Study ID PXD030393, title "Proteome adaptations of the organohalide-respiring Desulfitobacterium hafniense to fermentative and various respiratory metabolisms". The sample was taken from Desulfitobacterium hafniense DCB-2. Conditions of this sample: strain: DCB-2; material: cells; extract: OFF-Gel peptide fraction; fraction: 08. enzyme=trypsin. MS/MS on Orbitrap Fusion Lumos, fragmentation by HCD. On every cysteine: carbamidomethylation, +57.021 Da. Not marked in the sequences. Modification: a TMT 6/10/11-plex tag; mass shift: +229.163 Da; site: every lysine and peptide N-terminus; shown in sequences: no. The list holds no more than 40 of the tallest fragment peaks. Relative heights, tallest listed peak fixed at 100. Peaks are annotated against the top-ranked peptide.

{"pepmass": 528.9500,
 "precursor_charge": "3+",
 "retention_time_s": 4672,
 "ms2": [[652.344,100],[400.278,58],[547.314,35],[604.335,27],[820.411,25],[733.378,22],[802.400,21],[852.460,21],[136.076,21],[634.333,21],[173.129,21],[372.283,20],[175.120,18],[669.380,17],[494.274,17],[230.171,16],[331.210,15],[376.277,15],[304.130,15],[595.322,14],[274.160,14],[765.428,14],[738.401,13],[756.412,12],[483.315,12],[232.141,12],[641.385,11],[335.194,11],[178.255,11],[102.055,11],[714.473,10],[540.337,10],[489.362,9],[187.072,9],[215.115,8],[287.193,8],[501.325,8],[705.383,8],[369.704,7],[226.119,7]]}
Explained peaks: 175.120 is y1, 232.141 is y2, 331.210 is y3, 494.274 is y4, 595.322 is y5, 652.344 is y6, 765.428 is y7, 852.460 is y8, 287.193 is b1, 400.278 is b2, 547.314 is b3, 604.335 is b4, 733.378 is b5, 820.411 is b6, 215.115 is y2-17, 634.333 is y6-18, 483.315 is b3-64, 540.337 is b4-64, 669.380 is b5-64, 756.412 is b6-64, 802.400 is b6-18, 372.283 is a2, 705.383 is a5, 187.072 is internal GE, 102.055 is imm(E), 136.076 is imm(Y), 230.171 is intact tag
Top hit: GIM[Oxidation]GESIGTYVGR (confident, 99%)
Modifications: oxidation on M3 | Elemental formula: C65[13C]4H114N17[15N]O22S | Theoretical neutral mass: 1583.8180 Da | Share of listed intensity explained: 79% | From protein: Uridylate kinase (pyrH, Q24UF9) | Position in protein: 226-238 | Species: Desulfitobacterium hafniense | Order taken from the database: none